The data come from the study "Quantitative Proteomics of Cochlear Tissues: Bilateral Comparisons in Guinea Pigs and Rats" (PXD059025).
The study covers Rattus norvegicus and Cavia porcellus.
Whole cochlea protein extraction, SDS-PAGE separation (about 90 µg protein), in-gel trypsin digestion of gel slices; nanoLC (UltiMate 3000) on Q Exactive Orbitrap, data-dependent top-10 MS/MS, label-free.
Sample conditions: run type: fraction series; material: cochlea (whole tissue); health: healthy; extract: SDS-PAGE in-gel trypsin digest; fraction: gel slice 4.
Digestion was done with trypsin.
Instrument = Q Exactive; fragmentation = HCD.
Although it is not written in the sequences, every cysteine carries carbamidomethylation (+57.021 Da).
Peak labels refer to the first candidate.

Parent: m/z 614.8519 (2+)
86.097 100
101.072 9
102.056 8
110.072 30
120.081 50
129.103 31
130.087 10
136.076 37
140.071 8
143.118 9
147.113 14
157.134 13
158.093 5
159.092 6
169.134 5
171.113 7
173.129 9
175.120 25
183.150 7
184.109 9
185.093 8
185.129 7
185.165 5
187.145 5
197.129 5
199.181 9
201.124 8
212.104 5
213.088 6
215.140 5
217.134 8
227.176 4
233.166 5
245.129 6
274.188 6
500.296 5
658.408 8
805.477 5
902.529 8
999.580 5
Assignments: 175.120 [y1]; 658.408 [y5]; 805.477 [y6]; 902.529 [y7]; 999.580 [y8]; 500.296 [y8(2+)]; 158.093 [y1-NH3]; 212.104 [b2-H2O]; 213.088 [b2-NH3]; 101.072 [a1]; 157.134 [internal LA-CO]; 185.129 [internal LA]; 199.181 [internal IL-CO]; 217.134 [internal PF-CO]; 227.176 [internal IL]; 245.129 [internal PF]; 86.097 [imm. L/I]; 120.081 [imm. F]; 159.092 [imm. W]
Match: QTPPFWILAR, 99%
Modified residues: none
Molecular formula: C60H89N15O13
Intensity explained: 55%
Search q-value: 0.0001
Source protein: NEDD8 activating enzyme E1 subunit 1 (NAE1, H0WBT1)